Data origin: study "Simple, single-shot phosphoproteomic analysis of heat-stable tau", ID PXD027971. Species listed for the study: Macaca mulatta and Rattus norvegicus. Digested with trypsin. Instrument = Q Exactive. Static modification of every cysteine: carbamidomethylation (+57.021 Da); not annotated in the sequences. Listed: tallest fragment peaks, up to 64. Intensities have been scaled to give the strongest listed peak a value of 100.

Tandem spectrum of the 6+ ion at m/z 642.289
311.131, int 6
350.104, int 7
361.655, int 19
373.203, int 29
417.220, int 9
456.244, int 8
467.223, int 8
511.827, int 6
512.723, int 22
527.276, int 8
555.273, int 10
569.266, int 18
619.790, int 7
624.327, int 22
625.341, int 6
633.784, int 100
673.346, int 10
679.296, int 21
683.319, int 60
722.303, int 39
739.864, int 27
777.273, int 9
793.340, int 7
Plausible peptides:
#1 RPYPHDEELEVLMAAEAQAEPKDGS(ph)PDAPAT(ph)PEK (confidence 90%)
Modifications: phosphorylation on S25 and phosphorylation on T31
Chemical formula: C159H248N42O63P2S
Protein match: Microtubule-associated protein 2 (Map2, P15146)
Location: 1329-1362
Taxon: Rattus norvegicus
Stretches of unproven order: R1-Y3, P4-E8, M13-D27, P29-T31, P32-K34
Interpreted peaks: 361.655 [y6++] | 373.203 [y3] | 417.220 [b3] | 456.244 [y4-H3PO4] | 512.723 [b8++] | 527.276 [y5-H3PO4] | 569.266 [b9++] | 624.327 [y6-H3PO4] | 633.784 [b10++] | 683.319 [b11++] | 722.303 [y6] | 739.864 [b12++] | 793.340 [y7]